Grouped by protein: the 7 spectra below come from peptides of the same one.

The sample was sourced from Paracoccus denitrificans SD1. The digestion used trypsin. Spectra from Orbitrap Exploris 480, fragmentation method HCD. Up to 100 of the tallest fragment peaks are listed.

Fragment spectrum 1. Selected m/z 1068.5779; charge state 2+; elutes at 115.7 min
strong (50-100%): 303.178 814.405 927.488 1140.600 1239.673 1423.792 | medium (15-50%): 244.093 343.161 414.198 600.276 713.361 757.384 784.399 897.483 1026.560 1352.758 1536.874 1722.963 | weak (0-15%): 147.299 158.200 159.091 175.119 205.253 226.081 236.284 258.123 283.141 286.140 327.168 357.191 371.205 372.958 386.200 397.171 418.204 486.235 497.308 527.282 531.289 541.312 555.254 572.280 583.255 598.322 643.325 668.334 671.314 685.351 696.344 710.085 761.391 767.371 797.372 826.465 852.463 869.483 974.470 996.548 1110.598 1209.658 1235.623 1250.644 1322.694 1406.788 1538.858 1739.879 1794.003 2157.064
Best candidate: DQVAWIALVNVLGPELDQR
P(correct): 0.99
Fragment assignments: imm W = 159.091 | y1 = 175.119 | b2-H2O = 226.081 | b2 = 244.093 | internal AW = 258.123 | y2 = 303.178 | b3 = 343.161 | internal VAW = 357.191 | internal AWI = 371.205 | b4-NH3 = 397.171 | b4 = 414.198 | y3 = 418.204 | y4 = 531.289 | a5 = 572.280 | b5-NH3 = 583.255 | b5 = 600.276 | b6 = 713.361 | y6 = 757.384 | b7-NH3 = 767.371 | b7 = 784.399 | y7-NH3 = 797.372 | y7 = 814.405 | a8 = 869.483 | b8 = 897.483 | y8 = 927.488 | b9 = 996.548 | y9 = 1026.560 | b10 = 1110.598 | y10 = 1140.600 | b11 = 1209.658 | y11 = 1239.673 | y12 = 1352.758 | y13 = 1423.792 | y14 = 1536.874 | y15 = 1722.963 | y16 = 1794.003

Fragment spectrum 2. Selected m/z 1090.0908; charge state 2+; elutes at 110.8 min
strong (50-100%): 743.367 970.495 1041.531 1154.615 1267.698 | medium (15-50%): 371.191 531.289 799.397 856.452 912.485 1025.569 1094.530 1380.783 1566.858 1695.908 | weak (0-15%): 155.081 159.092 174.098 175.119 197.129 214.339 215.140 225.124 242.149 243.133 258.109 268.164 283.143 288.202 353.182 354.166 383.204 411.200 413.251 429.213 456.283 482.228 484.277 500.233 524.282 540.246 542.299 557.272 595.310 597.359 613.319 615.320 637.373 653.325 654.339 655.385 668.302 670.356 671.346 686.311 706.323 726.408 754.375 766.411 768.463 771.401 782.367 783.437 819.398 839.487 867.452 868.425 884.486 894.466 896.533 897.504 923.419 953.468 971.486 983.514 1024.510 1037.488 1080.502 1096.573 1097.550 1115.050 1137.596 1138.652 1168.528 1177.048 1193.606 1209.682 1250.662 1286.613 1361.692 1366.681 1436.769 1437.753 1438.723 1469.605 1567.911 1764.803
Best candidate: LEQLEWLLLANIPDNEIR
P(correct): 0.99
Fragment assignments: imm W = 159.092 | y1 = 175.119 | a2 = 215.140 | b2-H2O = 225.124 | internal QL = 242.149 | b2 = 243.133 | internal EQ = 258.109 | y2 = 288.202 | b3-H2O = 353.182 | b3-NH3 = 354.166 | b3 = 371.191 | internal LEW-H2O = 411.200 | internal WLL = 413.251 | internal LEW = 429.213 | a4 = 456.283 | b4 = 484.277 | internal EQLE = 500.233 | y4 = 531.289 | internal LEWL = 542.299 | internal QLEW = 557.272 | b5-H2O = 595.310 | b5 = 613.319 | y6 = 743.367 | a6 = 771.401 | b6-NH3 = 782.367 | b6 = 799.397 | y7 = 856.452 | a7 = 884.486 | b7-H2O = 894.466 | b7 = 912.485 | y8-NH3 = 953.468 | y8 = 970.495 | y9-NH3 = 1024.510 | b8 = 1025.569 | y9 = 1041.531 | y10-NH3 = 1137.596 | b9 = 1138.652 | y10 = 1154.615 | b10 = 1209.682 | y11-NH3 = 1250.662 | y11 = 1267.698 | y12 = 1380.783 | y13 = 1566.858 | y14 = 1695.908

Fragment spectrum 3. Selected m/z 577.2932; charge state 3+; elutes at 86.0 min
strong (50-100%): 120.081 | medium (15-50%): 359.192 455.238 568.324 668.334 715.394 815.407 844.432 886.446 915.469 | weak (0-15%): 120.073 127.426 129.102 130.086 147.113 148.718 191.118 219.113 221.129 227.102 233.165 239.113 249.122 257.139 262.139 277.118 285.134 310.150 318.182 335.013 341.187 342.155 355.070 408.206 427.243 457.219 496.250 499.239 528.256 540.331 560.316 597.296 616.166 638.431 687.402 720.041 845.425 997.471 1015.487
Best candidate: HFGLLFEAFATHPDK
P(correct): 0.99
Fragment assignments: imm F = 120.081 | y1-H2O = 129.102 | y1-NH3 = 130.086 | y1 = 147.113 | internal AF-CO = 191.118 | internal AF = 219.113 | internal TH = 239.113 | internal FE-CO = 249.122 | a2 = 257.139 | y2 = 262.139 | internal FE = 277.118 | b2 = 285.134 | internal ATH = 310.150 | internal FGL = 318.182 | b3 = 342.155 | y3 = 359.192 | y7^2 = 408.206 | a4 = 427.243 | b4 = 455.238 | internal FATH = 457.219 | y4 = 496.250 | y9-H2O^2 = 499.239 | a5 = 540.331 | b5 = 568.324 | y5 = 597.296 | y6 = 668.334 | b6 = 715.394 | y7 = 815.407 | b7 = 844.432 | y8 = 886.446 | b8 = 915.469 | y9-H2O = 997.471 | y9 = 1015.487

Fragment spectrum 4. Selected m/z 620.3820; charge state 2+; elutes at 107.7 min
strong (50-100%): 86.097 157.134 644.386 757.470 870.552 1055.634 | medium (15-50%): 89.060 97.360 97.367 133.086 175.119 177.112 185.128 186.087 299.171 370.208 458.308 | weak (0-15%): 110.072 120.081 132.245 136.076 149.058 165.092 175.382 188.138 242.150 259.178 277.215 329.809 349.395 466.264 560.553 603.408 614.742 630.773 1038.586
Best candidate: ALGQILWGILR
P(correct): 0.99
Fragment assignments: imm L/I = 86.097 | a2 = 157.134 | y1 = 175.119 | b2 = 185.128 | internal GQ = 186.087 | b3 = 242.150 | internal LGQ = 299.171 | b4 = 370.208 | y4 = 458.308 | b5-NH3 = 466.264 | y5 = 644.386 | y6 = 757.470 | y7 = 870.552 | y9 = 1055.634

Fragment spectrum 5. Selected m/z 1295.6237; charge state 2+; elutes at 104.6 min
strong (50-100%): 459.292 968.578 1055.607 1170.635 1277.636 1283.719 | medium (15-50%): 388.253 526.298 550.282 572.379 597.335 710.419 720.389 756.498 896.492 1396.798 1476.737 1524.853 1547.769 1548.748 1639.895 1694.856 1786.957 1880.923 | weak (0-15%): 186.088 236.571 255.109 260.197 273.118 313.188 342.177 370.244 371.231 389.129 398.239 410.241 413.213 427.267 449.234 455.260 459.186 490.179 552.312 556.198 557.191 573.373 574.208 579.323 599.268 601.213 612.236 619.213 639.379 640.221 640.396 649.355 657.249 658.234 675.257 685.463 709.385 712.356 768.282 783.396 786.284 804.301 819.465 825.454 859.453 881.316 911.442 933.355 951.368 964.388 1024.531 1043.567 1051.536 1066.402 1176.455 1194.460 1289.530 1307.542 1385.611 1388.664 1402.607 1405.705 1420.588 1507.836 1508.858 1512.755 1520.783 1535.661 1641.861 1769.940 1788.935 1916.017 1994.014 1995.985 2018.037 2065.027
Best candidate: GQSADDTEFDQLIDSPDALLAQIK
P(correct): 0.99
Fragment assignments: b2 = 186.088 | b3-H2O = 255.109 | y2 = 260.197 | b3 = 273.118 | internal LAQ = 313.188 | y3-H2O = 370.244 | y3-NH3 = 371.231 | y3 = 388.253 | internal SADD = 389.129 | b5 = 459.186 | y4 = 459.292 | b6-H2O = 556.198 | b6-NH3 = 557.191 | y5 = 572.379 | b6 = 574.208 | b7-H2O = 657.249 | b7-NH3 = 658.234 | b7 = 675.257 | y6 = 685.463 | y7 = 756.498 | b8-H2O = 786.284 | b8 = 804.301 | b9-H2O = 933.355 | b9 = 951.368 | y9 = 968.578 | y10 = 1055.607 | b10 = 1066.402 | y11 = 1170.635 | b11-H2O = 1176.455 | b11 = 1194.460 | y12 = 1283.719 | b12-H2O = 1289.530 | b12 = 1307.542 | y13 = 1396.798 | b13-H2O = 1402.607 | y14-NH3 = 1507.836 | y14 = 1524.853 | b14 = 1535.661 | y15 = 1639.895 | y16-NH3 = 1769.940 | y16 = 1786.957 | y17 = 1916.017
Probably mixed in: AALAGAAALWFAAQPETMVAVTGTSGK, charge 2, m/z 1295.68; its peaks: y5 = 449.234 | b6 = 455.260 | b7 = 526.298 | y6 = 550.282 | b8 = 597.335 | y7 = 649.355 | b9 = 710.419 | y8 = 720.389 | b11 = 1043.567 | y13 = 1277.636 | y14 = 1405.705 | y15 = 1476.737 | y16 = 1547.769 | y18 = 1880.923 | y19 = 1994.014

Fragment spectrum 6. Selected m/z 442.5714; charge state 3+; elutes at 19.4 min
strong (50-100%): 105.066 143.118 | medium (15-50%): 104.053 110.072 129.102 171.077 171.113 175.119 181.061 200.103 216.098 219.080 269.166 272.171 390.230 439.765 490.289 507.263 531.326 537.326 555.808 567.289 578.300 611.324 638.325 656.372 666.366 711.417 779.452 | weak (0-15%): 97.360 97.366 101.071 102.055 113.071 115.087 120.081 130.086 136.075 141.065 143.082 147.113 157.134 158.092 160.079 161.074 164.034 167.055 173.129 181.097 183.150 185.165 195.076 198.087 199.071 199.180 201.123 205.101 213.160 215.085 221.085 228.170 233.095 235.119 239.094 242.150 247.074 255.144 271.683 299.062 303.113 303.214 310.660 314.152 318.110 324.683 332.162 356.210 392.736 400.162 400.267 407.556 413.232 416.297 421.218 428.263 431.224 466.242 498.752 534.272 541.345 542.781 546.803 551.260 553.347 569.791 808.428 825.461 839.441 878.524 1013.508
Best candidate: SQMTVLEHKPR
P(correct): 0.99
Fragment assignments: imm Q = 101.071 | imm E = 102.055 | imm M = 104.053 | imm H = 110.072 | y1-NH3 = 158.092 | y1 = 175.119 | b2-H2O = 198.087 | b2-NH3 = 199.071 | b2 = 216.098 | y2-NH3 = 255.144 | y4^2 = 269.166 | y2 = 272.171 | internal MTV-H2O = 314.152 | y5-H2O^2 = 324.683 | internal MTV = 332.162 | y6^2 = 390.230 | y3 = 400.267 | y7^2 = 439.765 | y8^2 = 490.289 | y4 = 537.326 | y9-H2O^2 = 546.803 | y9^2 = 555.808 | b10-H2O^2 = 567.289 | y10-NH3^2 = 611.324 | y5 = 666.366 | y6 = 779.452 | y7 = 878.524

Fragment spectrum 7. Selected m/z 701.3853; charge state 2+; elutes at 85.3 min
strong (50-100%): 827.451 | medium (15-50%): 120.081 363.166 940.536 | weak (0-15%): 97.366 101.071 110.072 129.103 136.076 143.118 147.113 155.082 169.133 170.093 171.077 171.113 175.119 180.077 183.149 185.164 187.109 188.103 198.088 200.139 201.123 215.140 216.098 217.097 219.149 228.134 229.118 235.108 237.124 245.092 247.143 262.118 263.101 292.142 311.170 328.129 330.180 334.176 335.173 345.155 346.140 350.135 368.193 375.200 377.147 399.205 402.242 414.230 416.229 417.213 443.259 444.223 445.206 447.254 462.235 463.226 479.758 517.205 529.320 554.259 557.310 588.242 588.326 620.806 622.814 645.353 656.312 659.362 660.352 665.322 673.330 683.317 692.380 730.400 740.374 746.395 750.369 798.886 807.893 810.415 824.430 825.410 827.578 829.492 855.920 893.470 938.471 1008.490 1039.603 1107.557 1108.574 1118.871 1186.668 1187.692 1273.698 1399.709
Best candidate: QSFVLPAAWNIR
P(correct): 0.99
Fragment assignments: a1 = 101.071 | imm F = 120.081 | y1 = 175.119 | a2 = 188.103 | b2-H2O = 198.088 | internal NI-CO = 200.139 | b2 = 216.098 | internal SF-H2O = 217.097 | internal FV-CO = 219.149 | internal NI = 228.134 | internal SF = 235.108 | internal FV = 247.143 | internal SFV = 334.176 | a3 = 335.173 | b3-H2O = 345.155 | b3-NH3 = 346.140 | b3 = 363.166 | y3 = 402.242 | y7^2 = 414.230 | b4-H2O = 444.223 | b4-NH3 = 445.206 | b4 = 462.235 | b5-H2O = 557.310 | y4 = 588.326 | y5 = 659.362 | precursor-H2O^2 = 692.380 | y6 = 730.400 | y7 = 827.451 | y8 = 940.536 | y9 = 1039.603 | y10 = 1186.668 | y11 = 1273.698

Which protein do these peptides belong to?
Reverse transcriptase domain-containing protein (Pden_0447, A1AZ67).

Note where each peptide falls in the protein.
DQVAWIALVNVLGPELDQR (91-109), LEQLEWLLLANIPDNEIR (431-448), HFGLLFEAFATHPDK (523-537), ALGQILWGILR (920-930), QSFVLPAAWNIR (931-942), GQSADDTEFDQLIDSPDALLAQIK (995-1018), SQMTVLEHKPR (1027-1037).

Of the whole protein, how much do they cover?
10% (110 of 1062 residues).